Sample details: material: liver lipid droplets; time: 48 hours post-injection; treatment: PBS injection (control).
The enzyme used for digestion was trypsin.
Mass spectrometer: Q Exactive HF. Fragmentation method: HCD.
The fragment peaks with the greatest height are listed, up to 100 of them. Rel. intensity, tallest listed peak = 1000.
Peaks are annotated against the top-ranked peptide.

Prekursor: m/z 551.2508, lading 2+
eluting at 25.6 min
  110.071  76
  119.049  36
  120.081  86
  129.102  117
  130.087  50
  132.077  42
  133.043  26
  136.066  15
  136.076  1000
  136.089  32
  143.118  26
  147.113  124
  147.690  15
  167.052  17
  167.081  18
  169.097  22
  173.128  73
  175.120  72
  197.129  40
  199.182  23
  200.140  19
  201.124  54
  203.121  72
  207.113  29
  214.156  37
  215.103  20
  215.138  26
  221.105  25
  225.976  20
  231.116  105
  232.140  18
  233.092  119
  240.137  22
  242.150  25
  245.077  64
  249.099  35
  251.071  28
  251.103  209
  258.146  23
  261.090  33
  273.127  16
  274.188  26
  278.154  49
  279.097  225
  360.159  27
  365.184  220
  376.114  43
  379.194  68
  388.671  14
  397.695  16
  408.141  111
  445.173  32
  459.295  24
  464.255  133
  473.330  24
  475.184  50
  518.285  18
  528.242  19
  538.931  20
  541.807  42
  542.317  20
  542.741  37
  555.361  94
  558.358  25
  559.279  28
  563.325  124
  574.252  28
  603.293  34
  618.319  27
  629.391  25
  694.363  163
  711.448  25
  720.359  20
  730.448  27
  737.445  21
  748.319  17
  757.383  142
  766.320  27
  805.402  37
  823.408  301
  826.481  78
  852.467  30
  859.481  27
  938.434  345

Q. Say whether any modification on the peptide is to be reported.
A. No modification to report.

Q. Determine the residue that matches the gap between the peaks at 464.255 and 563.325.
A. The residue matching the gap of 99.070 is valine (V), residue mass 99.068.

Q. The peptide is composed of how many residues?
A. Residues: 9.

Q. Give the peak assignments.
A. y1 = 147.113 | y2 = 278.154 | y3 = 365.184 | y4 = 464.255 | y5 = 563.325 | y6 = 694.363 | y7 = 823.408 | y8 = 938.434 | b2 = 279.097 | b3 = 408.141 | y1-H2O = 129.102 | y1-NH3 = 130.087 | y7-H2O = 805.402 | b2-H2O = 261.090 | a2 = 251.103 | p-NH3^2 = 542.741 | int. MV-CO = 203.121 | int. MV = 231.116 | int. DE = 245.077 | int. EMV = 360.159 | int. DEMV = 475.184 | immonium Y = 136.076

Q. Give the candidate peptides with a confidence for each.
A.
1. YDEMVVSMK (0.99)

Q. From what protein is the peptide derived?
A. 14-3-3 protein epsilon (ywhae1, A0A8D3B5H0), residues 90 to 98; it is shared, with other genes numbering 2.